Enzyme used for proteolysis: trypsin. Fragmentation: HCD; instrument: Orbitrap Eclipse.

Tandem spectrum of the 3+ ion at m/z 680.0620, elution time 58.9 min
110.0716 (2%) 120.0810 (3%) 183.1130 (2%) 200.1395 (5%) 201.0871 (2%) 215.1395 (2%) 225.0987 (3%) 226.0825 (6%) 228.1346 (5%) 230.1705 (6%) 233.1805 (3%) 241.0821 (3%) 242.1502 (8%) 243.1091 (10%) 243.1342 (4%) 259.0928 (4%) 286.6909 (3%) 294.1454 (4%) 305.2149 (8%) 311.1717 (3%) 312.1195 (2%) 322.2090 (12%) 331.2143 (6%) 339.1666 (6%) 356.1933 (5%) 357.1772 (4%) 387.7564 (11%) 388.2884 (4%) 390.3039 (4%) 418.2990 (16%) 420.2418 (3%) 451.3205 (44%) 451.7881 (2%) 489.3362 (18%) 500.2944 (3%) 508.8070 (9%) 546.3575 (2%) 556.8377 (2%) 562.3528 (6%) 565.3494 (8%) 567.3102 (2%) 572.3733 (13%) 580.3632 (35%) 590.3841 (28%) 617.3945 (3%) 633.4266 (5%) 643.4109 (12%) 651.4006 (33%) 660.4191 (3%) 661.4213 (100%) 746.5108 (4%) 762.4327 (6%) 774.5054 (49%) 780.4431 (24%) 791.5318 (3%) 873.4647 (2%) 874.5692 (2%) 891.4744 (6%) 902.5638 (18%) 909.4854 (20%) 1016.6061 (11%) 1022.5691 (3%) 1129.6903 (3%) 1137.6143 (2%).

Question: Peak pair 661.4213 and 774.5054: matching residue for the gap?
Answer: Measured gap 113.0841 versus residue mass 113.0841: a match to leucine or isoleucine (L/I).

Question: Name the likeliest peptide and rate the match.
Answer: [+304.2071]-LATALQNLEEAEK[+304.2071]
Conf.: almost certain
Alternative assignments: -

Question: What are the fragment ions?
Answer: y1 = 451.3205, y2 = 580.3632, y3 = 651.4006, y4 = 780.4431, y5 = 909.4854, y6 = 1022.5691, b1 = 418.2990, b2 = 489.3362, b3 = 590.3841, b4 = 661.4213, b5 = 774.5054, b6 = 902.5638, b7 = 1016.6061, b8 = 1129.6903, y2-H2O = 562.3528, y4-H2O = 762.4327, y5-H2O = 891.4744, b3-H2O = 572.3733, b4-H2O = 643.4109, a1 = 390.3039, a4 = 633.4266, a5 = 746.5108, a6 = 874.5692, internal NL-CO = 200.1395, internal EA = 201.0871, internal LE-CO = 215.1395, internal NL = 228.1346, internal EE-H2O = 241.0821, internal LQ = 242.1502, internal QN = 243.1091, internal LE = 243.1342, internal EE = 259.0928, internal NLE-H2O = 339.1666, internal LQN = 356.1933, internal NLE = 357.1772, intact tag = 305.2149

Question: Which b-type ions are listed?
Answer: b1, b2, b3, b4, b5, b6, b7 and b8.

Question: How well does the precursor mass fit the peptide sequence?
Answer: Using the theoretical m/z of 680.0607, one obtains an error of +1.9 ppm.

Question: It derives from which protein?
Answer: Tropomyosin alpha-4 chain (Tpm4, Q6IRU2), residues 70 to 82.